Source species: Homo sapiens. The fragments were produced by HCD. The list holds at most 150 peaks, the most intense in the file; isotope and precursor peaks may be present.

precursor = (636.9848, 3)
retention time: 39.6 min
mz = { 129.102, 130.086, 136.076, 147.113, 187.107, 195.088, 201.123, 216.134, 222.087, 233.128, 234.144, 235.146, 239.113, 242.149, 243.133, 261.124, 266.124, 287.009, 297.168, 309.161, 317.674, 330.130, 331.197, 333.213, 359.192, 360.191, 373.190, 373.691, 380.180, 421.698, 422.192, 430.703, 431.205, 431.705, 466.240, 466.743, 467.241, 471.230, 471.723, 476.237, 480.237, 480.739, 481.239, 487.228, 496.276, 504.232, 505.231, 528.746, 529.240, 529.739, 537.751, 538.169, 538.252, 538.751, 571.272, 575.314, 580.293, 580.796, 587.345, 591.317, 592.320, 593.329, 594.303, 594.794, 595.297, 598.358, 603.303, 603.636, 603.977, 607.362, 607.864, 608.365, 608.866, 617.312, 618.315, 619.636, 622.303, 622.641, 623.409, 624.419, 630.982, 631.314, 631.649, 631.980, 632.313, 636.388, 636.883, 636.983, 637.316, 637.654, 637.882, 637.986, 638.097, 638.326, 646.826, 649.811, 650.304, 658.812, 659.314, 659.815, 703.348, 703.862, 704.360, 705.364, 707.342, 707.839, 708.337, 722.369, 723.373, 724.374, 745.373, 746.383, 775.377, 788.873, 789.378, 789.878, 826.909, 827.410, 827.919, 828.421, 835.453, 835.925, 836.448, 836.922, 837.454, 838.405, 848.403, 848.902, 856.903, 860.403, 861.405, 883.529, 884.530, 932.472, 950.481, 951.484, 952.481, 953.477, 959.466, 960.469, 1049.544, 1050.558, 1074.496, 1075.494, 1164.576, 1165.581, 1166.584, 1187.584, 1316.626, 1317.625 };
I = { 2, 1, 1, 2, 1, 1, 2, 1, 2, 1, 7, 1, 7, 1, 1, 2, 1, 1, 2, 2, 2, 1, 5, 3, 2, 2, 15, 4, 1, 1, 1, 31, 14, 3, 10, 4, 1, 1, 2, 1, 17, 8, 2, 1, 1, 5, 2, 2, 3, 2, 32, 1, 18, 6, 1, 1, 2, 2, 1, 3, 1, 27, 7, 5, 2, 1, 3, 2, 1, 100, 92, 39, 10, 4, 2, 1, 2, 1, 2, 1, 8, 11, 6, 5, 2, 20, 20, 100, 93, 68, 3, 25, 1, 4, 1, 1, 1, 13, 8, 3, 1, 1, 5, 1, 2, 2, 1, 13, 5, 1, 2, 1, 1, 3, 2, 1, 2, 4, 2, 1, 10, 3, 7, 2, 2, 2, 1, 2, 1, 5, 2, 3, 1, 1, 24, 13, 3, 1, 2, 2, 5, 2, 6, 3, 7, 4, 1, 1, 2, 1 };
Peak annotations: 636.983 -> precursor+++, 637.316 -> precursor+++ isotope, 637.654 -> precursor+++ 2nd isotope, 537.751 -> b9++, 430.703 -> b7++, 593.329 -> y5, 637.986 -> precursor+++ 3rd isotope, 950.481 -> y8, 538.252 -> b9++ isotope, 480.237 -> b8++, 373.190 -> b6++, 431.205 -> b7++ isotope, 722.369 -> y6, 658.812 -> b11++, 951.484 -> y8 isotope, 631.314 -> precursor-NH3+++, 835.453 -> y7, 630.982 -> precursor-H2O+++, 480.739 -> b8++ isotope, 659.314 -> b11++ isotope, 234.144 -> y2, 1164.576 -> y10, 239.113 -> b2, 631.649 -> precursor-NH3+++ isotope, 1074.496 -> b9, 538.751 -> b9++ 2nd isotope, 704.360 -> y6-H2O, 723.373 -> y6 isotope, 504.232 -> b4, 631.980 -> precursor-NH3+++ 2nd isotope, 860.403 -> b7, 1049.544 -> y9, 827.410 -> y14-NH3++, 617.312 -> b5, 1165.581 -> y10 isotope, 373.691 -> b6++ isotope, 659.815 -> b11++ 2nd isotope, 952.481 -> y8 2nd isotope, 603.303 -> y15+++, 1075.494 -> b9 isotope, 431.705 -> b7++ 2nd isotope, 529.240 -> b9-NH3++, 835.925 -> y14++, 333.213 -> y3, 788.873 -> b13++, 481.239 -> b8++ 2nd isotope, 826.909 -> y14-H2O++, 261.124 -> internal PY, 129.102 -> y1-H2O, 707.342 -> b12++, 745.373 -> b6, 147.113 -> y1, 959.466 -> b8, 827.919 -> y14-NH3++ isotope, 297.168 -> y5++, 861.405 -> b7 isotope, 528.746 -> b9-H2O++, 603.636 -> y15+++ isotope, 632.313 -> precursor-NH3+++ 3rd isotope, 1316.626 -> b11, 789.378 -> b13++ isotope, 707.839 -> b12++ isotope, 360.191 -> internal PYV, 838.405 -> b14++, 309.161 -> b5++, 505.231 -> b4 isotope, 471.723 -> b8-NH3++, 618.315 -> b5 isotope, 960.469 -> b8 isotope, 529.739 -> b9-NH3++ isotope, 1187.584 -> b10, 705.364 -> y6-H2O isotope, 724.374 -> y6 2nd isotope, 243.133 -> internal IE, 1166.584 -> y10 2nd isotope, 708.337 -> b12++ 2nd isotope, 216.134 -> y2-H2O, 235.146 -> y2 isotope, 422.192 -> b7-NH3++, 649.811 -> b11-H2O++, 136.076 -> immonium Y, 187.107 -> internal VS, 1317.625 -> b11 isotope, 650.304 -> b11-NH3++, 233.128 -> internal PY-CO, 646.826 -> y11++, 471.230 -> b8-H2O++, 242.149 -> internal LQ, 476.237 -> a4, 828.421 -> y14-NH3++ 2nd isotope, 266.124 -> internal HQ, 789.878 -> b13++ 2nd isotope, 932.472 -> y8-H2O, 496.276 -> y4, 130.086 -> y1-NH3, 330.130 -> internal DVD, 575.314 -> y5-H2O, 953.477 -> y8 3rd isotope, 421.698 -> b7-H2O++
ID: THQHLQDVDIEPYVSK - 0.99
Modified residues: none; Chemical formula: C84H129N23O28; Bond coverage: 14 of 15; Protein match: C-Jun-amino-terminal kinase-interacting protein 3 (MAPK8IP3, Q9UPT6); Protein positions: 1118-1133; Taxon: Homo sapiens; Neutral mass: 1907.933 Da